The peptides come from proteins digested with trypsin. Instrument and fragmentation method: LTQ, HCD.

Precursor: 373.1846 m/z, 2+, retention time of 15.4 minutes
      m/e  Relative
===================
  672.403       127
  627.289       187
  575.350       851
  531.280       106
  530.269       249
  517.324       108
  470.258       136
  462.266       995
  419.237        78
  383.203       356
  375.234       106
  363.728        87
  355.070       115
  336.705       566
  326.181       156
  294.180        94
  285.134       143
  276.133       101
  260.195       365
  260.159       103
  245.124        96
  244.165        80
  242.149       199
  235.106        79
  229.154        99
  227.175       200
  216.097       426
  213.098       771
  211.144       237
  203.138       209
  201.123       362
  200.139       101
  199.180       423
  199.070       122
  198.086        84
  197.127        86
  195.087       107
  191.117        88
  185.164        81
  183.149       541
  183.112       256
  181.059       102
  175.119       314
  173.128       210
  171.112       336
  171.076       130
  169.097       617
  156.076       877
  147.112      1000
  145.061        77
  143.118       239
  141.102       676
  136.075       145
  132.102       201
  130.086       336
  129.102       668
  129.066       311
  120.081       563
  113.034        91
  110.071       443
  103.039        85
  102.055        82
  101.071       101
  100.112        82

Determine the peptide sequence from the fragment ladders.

Precursor m/z 373.1846 at 2+ works out to 744.355 Da neutral mass.

For the y series, read from the C-terminus and start from water plus a proton (19.018):
y1 156.076: +137.058 = H
y2 213.098: +57.022 = G
y3 326.181: +113.083 = L/I
y4 383.203: +57.022 = G
y5 530.269: +147.066 = F
From the last y ion up to MH+: 215.09 = a gap that fits N + T, or Q + S (order open)

Partial sequence: [gap 215.09]FGLGH. Each L may be isoleucine.

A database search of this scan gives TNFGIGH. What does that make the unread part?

215.09 Da is TN, whose residues add up to 215.091.
The whole peptide comes to 744.355 Da, against 744.355 measured.

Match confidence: confident
Ion assignments:
110.071	imm(H)
120.081	imm(F)
156.076	y1+
195.087	y2-H2O+
198.086	b2-H2O+
199.070	b2-NH3+
213.098	y2+
216.097	b2+
326.181	y3+
383.203	y4+
530.269	y5+
627.289	y6-NH3+